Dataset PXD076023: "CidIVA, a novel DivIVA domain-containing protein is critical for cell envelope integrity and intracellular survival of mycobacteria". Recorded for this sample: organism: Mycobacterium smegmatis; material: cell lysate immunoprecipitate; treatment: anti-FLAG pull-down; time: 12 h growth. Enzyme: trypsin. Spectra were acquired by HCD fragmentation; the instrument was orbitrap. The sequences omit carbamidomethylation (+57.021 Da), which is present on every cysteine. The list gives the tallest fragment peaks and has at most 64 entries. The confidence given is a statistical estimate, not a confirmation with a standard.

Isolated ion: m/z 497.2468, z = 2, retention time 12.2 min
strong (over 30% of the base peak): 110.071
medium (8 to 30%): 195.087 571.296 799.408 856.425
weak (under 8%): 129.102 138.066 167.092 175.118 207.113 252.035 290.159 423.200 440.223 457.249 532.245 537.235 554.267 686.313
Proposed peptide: HGLDNPNAR - 99%
Modifications: none
Formula: C40H64N16O14
Calculated monoisotopic mass: 992.4788 Da
Mass error: +0.3 ppm
Residues the ladder does not order: P6-A8
Peak identities:
mz,ion
110.071,imm H
856.425,y8
195.087,b2
571.296,y5
799.408,y7
686.313,y6
175.118,y1
457.249,y4
167.092,a2
423.200,b4
537.235,b5
290.159,b3-H2O
554.267,y5-NH3
440.223,y4-NH3